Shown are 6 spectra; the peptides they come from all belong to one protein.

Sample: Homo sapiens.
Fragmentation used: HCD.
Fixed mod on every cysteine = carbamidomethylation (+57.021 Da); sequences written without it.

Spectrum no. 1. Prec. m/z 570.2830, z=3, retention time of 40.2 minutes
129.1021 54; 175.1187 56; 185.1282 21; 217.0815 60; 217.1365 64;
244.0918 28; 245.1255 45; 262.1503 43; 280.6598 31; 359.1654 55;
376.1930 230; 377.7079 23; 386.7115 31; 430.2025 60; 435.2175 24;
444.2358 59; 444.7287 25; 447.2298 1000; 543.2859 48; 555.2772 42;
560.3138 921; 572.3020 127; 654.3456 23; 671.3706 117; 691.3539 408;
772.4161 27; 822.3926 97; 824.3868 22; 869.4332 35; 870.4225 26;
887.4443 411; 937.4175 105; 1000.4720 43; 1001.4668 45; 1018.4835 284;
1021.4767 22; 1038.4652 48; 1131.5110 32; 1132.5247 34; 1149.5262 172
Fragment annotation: y4 447.2298; y5 560.3138; b8 887.4443; y6 691.3539; b9 1018.4835; y3 376.1930; b10 1149.5262; b5 572.3020; b6 671.3706; y8 937.4175; y7 822.3926; internal TD 217.0815; y4-NH3 430.2025; y1 175.1187; y3-NH3 359.1654; y5-NH3 543.2859; y9 1038.4652; y2-NH3 245.1255; b9-NH3 1001.4668; b9-H2O 1000.4720; y2 262.1503; b5-NH3 555.2772; b8-H2O 869.4332; b10-H2O 1131.5110; b7²⁺ 386.7115; y5²⁺ 280.6598; internal DQ 244.0918; b7 772.4161; b8-NH3 870.4225; b8-H2O²⁺ 435.2175; b6-NH3 654.3456; b7-H2O²⁺ 377.7079; internal IA 185.1282
Proposed sequence: KSLDQVTDMMIANSR
Conf.: firm, 99%

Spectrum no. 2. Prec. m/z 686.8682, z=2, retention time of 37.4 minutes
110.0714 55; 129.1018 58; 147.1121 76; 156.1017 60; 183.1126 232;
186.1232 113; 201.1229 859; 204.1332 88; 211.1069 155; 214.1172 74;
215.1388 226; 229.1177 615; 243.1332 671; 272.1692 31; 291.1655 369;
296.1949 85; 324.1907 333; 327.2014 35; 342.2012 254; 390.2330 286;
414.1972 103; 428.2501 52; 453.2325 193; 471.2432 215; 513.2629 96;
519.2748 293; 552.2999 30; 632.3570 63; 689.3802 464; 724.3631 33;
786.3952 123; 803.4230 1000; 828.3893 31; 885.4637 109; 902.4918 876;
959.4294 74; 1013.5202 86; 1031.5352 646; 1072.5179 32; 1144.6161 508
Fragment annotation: y8 803.4230; y9 902.4918; a2 201.1229; internal LE 243.1332; y10 1031.5352; b2 229.1177; y11 1144.6161; y7 689.3802; y3 291.1655; b3-H2O 324.1907; y5 519.2748; y4 390.2330; b3 342.2012; internal LE-CO 215.1388; b4 471.2432; b4-H2O 453.2325; b2-H2O 211.1069; y8-NH3 786.3952; y2-H2O 186.1232; y9-NH3 885.4637; internal NGIE 414.1972; y2 204.1332; y10-H2O 1013.5202; y1 147.1121; internal VN 214.1172; y6 632.3570; y1-H2O 129.1018; b5-H2O 552.2999
Proposed sequence: EVLEVNGIEVSGK
Conf.: firm, 99%

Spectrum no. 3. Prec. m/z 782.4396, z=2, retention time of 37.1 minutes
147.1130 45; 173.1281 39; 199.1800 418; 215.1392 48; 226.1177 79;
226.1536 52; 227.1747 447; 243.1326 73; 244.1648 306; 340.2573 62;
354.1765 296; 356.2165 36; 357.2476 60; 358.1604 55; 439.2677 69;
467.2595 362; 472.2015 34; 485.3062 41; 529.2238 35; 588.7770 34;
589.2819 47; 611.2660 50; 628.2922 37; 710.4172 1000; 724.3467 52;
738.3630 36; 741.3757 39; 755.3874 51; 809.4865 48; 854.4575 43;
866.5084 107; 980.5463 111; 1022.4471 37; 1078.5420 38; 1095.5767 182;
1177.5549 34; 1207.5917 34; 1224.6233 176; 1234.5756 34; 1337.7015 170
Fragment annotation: y6 710.4172; b2 227.1747; a2 199.1800; internal PQQI 467.2595; y2 244.1648; internal PQQ 354.1765; y10 1095.5767; y11 1224.6233; y12 1337.7015; y9 980.5463; y8 866.5084; internal PQ 226.1177; internal IE 243.1326; b3 340.2573; y3 357.2476; internal IED 358.1604; y2-H2O 226.1536; b7 755.3874; y7 809.4865; internal IE-CO 215.1392; y1 147.1130; b8 854.4575; y4 485.3062; y10-NH3 1078.5420; internal IIE 356.2165; b7-NH3 738.3630; y11-NH3 1207.5917; internal IEDN 472.2015
Proposed sequence: IIIEDNGVPQQIPK
Conf.: firm, 99%

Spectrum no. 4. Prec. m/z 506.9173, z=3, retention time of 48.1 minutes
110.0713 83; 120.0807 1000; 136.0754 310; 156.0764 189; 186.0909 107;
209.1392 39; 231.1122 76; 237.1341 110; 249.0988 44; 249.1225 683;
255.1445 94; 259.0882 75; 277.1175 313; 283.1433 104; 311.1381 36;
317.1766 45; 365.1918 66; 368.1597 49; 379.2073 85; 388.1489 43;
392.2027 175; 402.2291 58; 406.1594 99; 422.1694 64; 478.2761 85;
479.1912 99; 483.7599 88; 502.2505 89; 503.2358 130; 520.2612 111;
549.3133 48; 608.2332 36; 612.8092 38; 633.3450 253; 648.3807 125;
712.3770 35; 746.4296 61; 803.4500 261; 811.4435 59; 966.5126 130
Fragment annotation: imm F 120.0807; a2 249.1225; b2 277.1175; imm Y 136.0754; y7 803.4500; y5 633.3450; y1 156.0764; y3 392.2027; y4-NH3 503.2358; y8 966.5126; y4 520.2612; y2-H2O 237.1341; internal FY-CO 283.1433; b3 406.1594; y2 255.1445; y4-H2O 502.2505; y8²⁺ 483.7599; internal LQHV 478.2761; internal LQH 379.2073; imm H 110.0713; internal QHV 365.1918; y6 746.4296; y7²⁺ 402.2291; internal FYG 368.1597; y5²⁺ 317.1766; b3-H2O 388.1489; y10-H2O²⁺ 612.8092; internal FY 311.1381
Proposed sequence: FEEFYGLLQHVH
Conf.: firm, 99%

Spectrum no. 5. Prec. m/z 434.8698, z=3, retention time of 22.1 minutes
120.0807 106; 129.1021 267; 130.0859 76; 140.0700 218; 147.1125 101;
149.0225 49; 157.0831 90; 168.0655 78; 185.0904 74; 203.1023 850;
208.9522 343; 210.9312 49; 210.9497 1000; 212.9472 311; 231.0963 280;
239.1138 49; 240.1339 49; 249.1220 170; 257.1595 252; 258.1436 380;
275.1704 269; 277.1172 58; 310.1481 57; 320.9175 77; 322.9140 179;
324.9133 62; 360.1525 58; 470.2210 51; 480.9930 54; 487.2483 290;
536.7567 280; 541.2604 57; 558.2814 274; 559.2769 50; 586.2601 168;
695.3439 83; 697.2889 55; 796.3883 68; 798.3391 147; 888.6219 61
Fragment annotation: a2 203.1023; y2-NH3 258.1436; y4 487.2483; y9²⁺ 536.7567; b2 231.0963; y5 558.2814; y2 275.1704; y1-H2O 129.1021; y2-H2O 257.1595; internal EF-CO 249.1220; b7-H2O 798.3391; imm F 120.0807; y1 147.1125; y6 695.3439; y1-NH3 130.0859; y7 796.3883; b3-H2O 360.1525; internal EF 277.1172; internal THA 310.1481; y5-NH3 541.2604; y4-NH3 470.2210; internal TH 239.1138
Proposed sequence: TEFETHAPDQK
Conf.: firm, 99%

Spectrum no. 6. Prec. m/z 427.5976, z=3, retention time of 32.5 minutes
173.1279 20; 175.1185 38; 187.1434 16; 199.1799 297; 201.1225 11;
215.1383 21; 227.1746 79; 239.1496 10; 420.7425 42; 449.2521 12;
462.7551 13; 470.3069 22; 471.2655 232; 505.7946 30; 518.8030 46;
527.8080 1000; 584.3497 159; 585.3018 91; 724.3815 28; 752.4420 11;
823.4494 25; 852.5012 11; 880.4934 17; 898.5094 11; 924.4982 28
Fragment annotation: y9²⁺ 527.8080; a2 199.1799; y8²⁺ 471.2655; y10²⁺ 584.3497; b2 227.1746; y9-H2O²⁺ 518.8030; y7²⁺ 420.7425; y1 175.1185; y6-NH3 724.3815; y8-NH3 924.4982; y7-NH3 823.4494; internal ITVR 470.3069; internal IT 215.1383; internal TV-CO 173.1279; internal IT-CO 187.1434; y8-NH3²⁺ 462.7551; internal TV 201.1225
Proposed sequence: LIITVRPANQR
Conf.: firm, 99%

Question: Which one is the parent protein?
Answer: Partitioning defective 6 homolog beta (PARD6B, Q9BYG5).

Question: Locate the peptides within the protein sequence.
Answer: FEEFYGLLQHVH (40-51), EVLEVNGIEVSGK (214-226), KSLDQVTDMMIANSR (226-240), LIITVRPANQR (242-252), IIIEDNGVPQQIPK (296-309), TEFETHAPDQK (351-361).

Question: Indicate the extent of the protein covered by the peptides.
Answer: 75 of 372 residues (20%).